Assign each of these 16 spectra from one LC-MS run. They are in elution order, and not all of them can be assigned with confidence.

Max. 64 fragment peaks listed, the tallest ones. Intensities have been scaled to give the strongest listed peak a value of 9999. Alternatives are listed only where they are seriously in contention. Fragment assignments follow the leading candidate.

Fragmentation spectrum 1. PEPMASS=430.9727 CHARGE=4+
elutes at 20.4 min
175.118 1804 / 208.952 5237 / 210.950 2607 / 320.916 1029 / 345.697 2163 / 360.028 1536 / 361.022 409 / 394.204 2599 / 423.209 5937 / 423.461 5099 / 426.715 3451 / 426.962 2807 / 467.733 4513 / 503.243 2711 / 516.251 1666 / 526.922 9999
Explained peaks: nothing assigned
Putative IDs: unidentified

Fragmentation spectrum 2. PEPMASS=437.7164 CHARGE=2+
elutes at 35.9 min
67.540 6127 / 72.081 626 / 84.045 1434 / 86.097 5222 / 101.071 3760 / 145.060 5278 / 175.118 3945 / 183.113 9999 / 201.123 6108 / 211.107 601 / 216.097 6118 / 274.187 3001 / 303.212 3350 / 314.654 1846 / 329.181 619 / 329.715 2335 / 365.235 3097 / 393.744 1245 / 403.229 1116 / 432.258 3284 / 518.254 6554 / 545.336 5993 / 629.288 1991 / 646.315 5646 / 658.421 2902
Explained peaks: 518.254 y4; 201.123 a2; 646.315 y5; 175.118 y1; 101.071 Q immonium; 274.187 y2; 629.288 y5-NH3; 314.654 y5-H2O^2; 84.045 E-H2O immonium; 403.229 y3; 72.081 V immonium; 329.181 a3; 211.107 b2-H2O
Putative IDs:
  EVQDEVR [probable, 95%]
Modified residues: none
Formula: C35H59N11O15
Stretches of unproven order: E1-V2

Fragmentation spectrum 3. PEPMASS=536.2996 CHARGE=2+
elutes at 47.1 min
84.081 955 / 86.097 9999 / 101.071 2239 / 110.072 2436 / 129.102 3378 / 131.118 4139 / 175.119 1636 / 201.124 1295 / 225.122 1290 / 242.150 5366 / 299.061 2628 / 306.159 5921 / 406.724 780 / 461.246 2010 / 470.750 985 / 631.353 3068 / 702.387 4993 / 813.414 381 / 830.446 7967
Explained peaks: 86.097 L/I immonium; 830.446 y8; 242.150 b2; 702.387 y7; 631.353 y6; 101.071 Q immonium; 461.246 y4; 175.119 y1; 201.124 LS internal; 225.122 b2-NH3; 470.750 y9-H2O^2; 406.724 y8-H2O^2; 813.414 y8-NH3
Putative IDs:
  LQQAGLSAQR [probable, 95%]
Modified residues: none
Formula: C44H78N16O15
Stretches of unproven order: L1-Q2, G5-L6, S7-Q9

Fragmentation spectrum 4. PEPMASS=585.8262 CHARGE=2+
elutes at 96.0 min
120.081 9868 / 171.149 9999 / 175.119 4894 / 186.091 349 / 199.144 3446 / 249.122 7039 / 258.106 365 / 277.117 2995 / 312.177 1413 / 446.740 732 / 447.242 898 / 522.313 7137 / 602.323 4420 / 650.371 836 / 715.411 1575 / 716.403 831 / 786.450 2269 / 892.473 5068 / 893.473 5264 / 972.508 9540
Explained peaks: 171.149 a2; 972.508 y9; 175.119 y1; 602.323 y5; 199.144 b2; 786.450 y7; 715.411 y6; 258.106 GEA internal
Putative IDs:
  VVGEAIGQIER [probable, 95%]
Modified residues: none
Formula: C50H87N15O17
Stretches of unproven order: G3-E4, G7-E10

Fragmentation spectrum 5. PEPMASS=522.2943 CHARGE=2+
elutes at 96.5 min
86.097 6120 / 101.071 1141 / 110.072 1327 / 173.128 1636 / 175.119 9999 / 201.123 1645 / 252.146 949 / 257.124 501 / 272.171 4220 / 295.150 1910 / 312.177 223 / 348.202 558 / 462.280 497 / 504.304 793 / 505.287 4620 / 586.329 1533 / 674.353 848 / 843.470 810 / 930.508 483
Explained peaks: 175.119 y1; 86.097 L/I immonium; 272.171 y2; 201.123 b2; 173.128 a2; 586.329 y6; 843.470 y9
Putative IDs:
  LSSGLGSGLPR [probable, 85%]
Modified residues: none
Formula: C44H78N14O15
Stretches of unproven order: L1-S2, S3-L5, G6-L9

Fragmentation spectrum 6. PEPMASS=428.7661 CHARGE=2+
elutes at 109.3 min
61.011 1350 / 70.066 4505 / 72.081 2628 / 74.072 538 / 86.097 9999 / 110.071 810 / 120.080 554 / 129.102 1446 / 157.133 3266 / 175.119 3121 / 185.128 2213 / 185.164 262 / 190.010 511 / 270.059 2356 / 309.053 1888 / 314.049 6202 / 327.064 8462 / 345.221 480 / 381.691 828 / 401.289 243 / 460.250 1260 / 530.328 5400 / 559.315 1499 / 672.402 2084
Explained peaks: 86.097 L/I immonium; 157.133 a2; 175.119 y1; 72.081 V immonium; 185.128 b2; 672.402 y6; 559.315 y5; 460.250 y4; 345.221 y3
Putative IDs:
  ALLVDAVR [favoured, 65%]
  ALLVLGDR [outside chance, 20%]
  IAVIDLGR [outside chance, 5%]
The fragments do not clearly separate these candidates.

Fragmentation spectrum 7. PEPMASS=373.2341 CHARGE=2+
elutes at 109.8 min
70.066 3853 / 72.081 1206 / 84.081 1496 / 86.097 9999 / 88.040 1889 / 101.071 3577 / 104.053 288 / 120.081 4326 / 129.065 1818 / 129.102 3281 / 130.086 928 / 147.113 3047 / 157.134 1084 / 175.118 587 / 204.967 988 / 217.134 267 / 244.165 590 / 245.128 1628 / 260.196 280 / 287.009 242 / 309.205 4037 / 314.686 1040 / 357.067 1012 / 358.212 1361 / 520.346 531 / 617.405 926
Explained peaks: 86.097 L/I immonium; 120.081 F immonium; 309.205 y5^2; 70.066 P immonium; 101.071 a2; 129.102 y1-H2O; 147.113 y1; 129.065 b2; 245.128 PF internal; 84.081 K-NH3 immonium; 358.212 PFI internal; 130.086 y1-NH3; 617.405 y5; 520.346 y4; 260.196 y2; 217.134 PF-CO internal
Putative IDs:
  GAPFIIK [uncertain, 50%]
  GAPFILK [outside chance, 5%]
The I/L forms fit the peaks equally well.

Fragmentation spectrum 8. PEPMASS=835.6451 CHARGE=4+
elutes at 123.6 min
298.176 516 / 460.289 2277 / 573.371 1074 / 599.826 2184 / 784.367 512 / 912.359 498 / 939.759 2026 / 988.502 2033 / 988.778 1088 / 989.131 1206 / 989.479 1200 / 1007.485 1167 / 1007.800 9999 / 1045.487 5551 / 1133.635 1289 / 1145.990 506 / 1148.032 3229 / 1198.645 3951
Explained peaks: nothing assigned
Putative IDs: no confident match

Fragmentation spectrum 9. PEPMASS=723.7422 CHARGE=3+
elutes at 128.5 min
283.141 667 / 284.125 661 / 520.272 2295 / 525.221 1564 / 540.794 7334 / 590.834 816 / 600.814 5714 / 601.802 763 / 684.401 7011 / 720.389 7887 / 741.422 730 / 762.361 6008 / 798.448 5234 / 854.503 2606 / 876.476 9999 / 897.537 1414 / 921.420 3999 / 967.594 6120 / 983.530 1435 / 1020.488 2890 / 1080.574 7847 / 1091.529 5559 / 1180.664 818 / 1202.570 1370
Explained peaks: 876.476 y9; 720.389 y7; 520.272 y5; 897.537 b8; 1180.664 b11; 590.834 b11^2; 284.125 PDA internal
Putative IDs:
  KKPLETVTPDALGVSLASTNK [probable, 90%]
Modified residues: none
Formula: C95H165N25O32
Stretches of unproven order: K1-T8, P9-A11, G13-V14, S15-L16, A17-K21
Probably mixed in: MNAAHPEVAVAPGQNPGELLR [z=3] - 525.221 b5; 684.401 y6; 798.448 y7; 921.420 b9; 983.530 y9; 1020.488 b10; 1080.574 y10; 1091.529 b11

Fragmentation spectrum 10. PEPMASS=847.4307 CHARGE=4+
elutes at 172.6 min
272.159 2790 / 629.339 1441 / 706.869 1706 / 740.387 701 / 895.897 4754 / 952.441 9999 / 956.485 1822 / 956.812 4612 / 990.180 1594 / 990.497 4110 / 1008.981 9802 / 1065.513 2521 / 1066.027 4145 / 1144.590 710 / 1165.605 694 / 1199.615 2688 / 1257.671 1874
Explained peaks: 952.441 y16^2; 1008.981 y17^2; 895.897 y15^2; 956.812 y25^3 M+1; 990.497 b9; 272.159 b3; 1065.513 y18^2; 1257.671 b12; 956.485 y25^3; 990.180 y26^3; 629.339 b12^2; 1144.590 b11; 1165.605 y10
Putative IDs:
  SALFTPMKNPGLIIIDEEHDGSYKQQEGLR [probable, 90%]
Modified residues: none
Formula: C149H236N40O48S
Stretches of unproven order: S1-L3, P6-N9, P10-G11, D16-D20, G21-R30

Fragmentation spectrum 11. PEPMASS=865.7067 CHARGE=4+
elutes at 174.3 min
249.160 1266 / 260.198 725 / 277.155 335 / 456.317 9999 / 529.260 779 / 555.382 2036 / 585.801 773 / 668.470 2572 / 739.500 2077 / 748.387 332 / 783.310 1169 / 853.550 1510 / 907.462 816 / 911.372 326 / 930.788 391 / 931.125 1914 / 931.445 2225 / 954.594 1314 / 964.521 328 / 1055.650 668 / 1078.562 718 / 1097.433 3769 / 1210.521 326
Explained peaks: nothing assigned
Putative IDs: unassigned

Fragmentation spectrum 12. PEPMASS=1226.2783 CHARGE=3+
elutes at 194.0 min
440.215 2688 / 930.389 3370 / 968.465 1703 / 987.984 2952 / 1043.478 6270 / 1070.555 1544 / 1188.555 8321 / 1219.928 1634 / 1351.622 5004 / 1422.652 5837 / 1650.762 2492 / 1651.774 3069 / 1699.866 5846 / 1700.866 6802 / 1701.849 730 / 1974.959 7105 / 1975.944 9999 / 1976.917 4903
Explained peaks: nothing assigned
Putative IDs: no peptide assigned

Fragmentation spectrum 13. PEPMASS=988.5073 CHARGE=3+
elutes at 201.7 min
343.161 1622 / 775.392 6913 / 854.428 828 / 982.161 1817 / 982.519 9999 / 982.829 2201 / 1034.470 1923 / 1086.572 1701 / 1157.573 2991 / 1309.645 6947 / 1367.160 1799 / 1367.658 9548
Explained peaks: nothing assigned
Putative IDs: unknown

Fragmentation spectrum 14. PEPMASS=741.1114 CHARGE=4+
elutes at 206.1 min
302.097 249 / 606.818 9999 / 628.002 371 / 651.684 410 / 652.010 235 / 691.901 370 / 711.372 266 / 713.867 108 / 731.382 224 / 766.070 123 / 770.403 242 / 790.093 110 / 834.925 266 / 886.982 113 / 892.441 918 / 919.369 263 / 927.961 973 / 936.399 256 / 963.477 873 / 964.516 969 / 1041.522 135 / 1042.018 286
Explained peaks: nothing assigned
Putative IDs: unknown

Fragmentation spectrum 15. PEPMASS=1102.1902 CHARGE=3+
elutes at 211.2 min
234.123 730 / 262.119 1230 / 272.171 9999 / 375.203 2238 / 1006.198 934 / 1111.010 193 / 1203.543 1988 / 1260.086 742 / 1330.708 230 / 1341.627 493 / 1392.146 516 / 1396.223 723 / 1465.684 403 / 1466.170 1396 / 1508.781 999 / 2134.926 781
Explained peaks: 272.171 y2; 375.203 b3; 1203.543 y22^2; 262.119 b2; 1260.086 y23^2; 234.123 a2; 1392.146 y25^2; 1341.627 y24^2; 1465.684 y26^2; 1111.010 y20^2
Putative IDs:
  NFLFTYLGQANGEFTQRPDAQMPAGYDPR [probable, 90%]
Modified residues: none
Formula: C148H214N40O45S
Stretches of unproven order: N1-F2, G8-Q9, A10-D27, P28-R29

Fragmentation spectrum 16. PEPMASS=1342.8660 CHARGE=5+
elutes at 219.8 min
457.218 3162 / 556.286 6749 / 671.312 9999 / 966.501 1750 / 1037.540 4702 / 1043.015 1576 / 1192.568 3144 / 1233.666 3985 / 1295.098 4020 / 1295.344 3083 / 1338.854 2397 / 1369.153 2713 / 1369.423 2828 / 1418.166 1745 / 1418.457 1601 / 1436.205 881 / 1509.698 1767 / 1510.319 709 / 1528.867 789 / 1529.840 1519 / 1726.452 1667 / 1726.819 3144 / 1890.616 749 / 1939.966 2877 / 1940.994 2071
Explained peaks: nothing assigned
Putative IDs: unidentified

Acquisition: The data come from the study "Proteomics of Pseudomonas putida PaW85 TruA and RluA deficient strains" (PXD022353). organism=Pseudomonas putida KT2440. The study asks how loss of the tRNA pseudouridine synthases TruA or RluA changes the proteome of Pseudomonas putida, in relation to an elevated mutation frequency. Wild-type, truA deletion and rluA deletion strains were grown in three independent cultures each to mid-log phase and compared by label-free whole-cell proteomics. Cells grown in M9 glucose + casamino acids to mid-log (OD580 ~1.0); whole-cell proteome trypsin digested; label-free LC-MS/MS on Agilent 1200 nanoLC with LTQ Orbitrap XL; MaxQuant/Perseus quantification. The digesting enzyme was trypsin. Source instrument: LTQ Orbitrap XL.